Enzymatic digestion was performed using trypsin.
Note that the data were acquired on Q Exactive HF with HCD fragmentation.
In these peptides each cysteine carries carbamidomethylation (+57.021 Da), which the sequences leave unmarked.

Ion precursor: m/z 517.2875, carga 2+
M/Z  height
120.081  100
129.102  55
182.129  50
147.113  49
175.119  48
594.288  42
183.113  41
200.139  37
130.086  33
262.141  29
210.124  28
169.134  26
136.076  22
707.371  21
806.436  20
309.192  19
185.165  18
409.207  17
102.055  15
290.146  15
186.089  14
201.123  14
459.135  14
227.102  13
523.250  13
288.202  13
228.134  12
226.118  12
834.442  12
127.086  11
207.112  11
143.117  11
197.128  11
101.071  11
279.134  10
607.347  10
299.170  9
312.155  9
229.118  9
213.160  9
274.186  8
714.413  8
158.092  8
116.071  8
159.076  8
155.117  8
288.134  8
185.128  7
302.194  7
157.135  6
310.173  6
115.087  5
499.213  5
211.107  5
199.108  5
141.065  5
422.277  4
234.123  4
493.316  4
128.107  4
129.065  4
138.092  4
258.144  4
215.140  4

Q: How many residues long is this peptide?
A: 9 residues in total.

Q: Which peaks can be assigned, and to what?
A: a1 = 101.071, imm(F) = 120.081, y1-H2O = 129.102, y1-NH3 = 130.086, y1 = 147.113, internal IA-CO = 157.135, internal AN-CO = 158.092, internal IA = 185.128, internal VI-CO = 185.165, internal AN = 186.089, a2 = 200.139, b2-H2O = 210.124, b2-NH3 = 211.107, internal VI = 213.160, b2 = 228.134, y2 = 262.141, internal IAN = 299.170, b3-H2O = 309.192, b3-NH3 = 310.173, y3 = 409.207, b4-H2O = 422.277, b5-H2O = 493.316, y4 = 523.250, y5 = 594.288, y6 = 707.371, y7 = 806.436

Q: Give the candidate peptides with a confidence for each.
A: QVVIANFDK
Estimated probability: 0.99